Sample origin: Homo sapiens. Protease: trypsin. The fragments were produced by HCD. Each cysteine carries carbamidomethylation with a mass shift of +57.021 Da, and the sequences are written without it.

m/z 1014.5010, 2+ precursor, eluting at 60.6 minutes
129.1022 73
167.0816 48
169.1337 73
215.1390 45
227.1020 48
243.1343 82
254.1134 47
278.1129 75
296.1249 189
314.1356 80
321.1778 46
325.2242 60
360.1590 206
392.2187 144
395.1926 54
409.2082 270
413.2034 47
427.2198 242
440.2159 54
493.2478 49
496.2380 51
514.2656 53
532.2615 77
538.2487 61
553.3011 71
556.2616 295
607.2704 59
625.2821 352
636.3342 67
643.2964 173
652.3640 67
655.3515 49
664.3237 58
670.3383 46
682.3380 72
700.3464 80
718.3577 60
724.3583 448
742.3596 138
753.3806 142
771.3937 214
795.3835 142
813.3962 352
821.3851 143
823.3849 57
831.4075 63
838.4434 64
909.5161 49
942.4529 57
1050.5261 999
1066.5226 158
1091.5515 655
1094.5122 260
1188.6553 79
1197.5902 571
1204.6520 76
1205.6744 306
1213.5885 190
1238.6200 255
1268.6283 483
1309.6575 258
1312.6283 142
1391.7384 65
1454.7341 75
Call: (+42.01)-TSTLESVAFPDWFIASSK (confidence 90%)
Mods: acetylation on the N-terminus | Elemental formula: C94H138N20O30 | Monoisotopic mass: 2026.9888 Da | Error: -0.7 ppm | Matched intensity: 37% | Organism: Homo sapiens | Measured neutral mass: 2026.987 Da | Residues the ladder does not order: T1-E5, S6-V7, P10-D11, F13-A15, S16-K18
Peak identities:
* 321.1778 = y3
* 652.3640 = y6
* 838.4434 = y7
* 1050.5261 = y9
* 1197.5902 = y10
* 1268.6283 = y11
* 1454.7341 = y13
* 831.4075 = b8
* 129.1022 = y1-H2O
* 314.1356 = b3-H2O
* 427.2198 = b4-H2O
* 556.2616 = b5-H2O
* 643.2964 = b6-H2O
* 742.3596 = b7-H2O
* 813.3962 = b8-H2O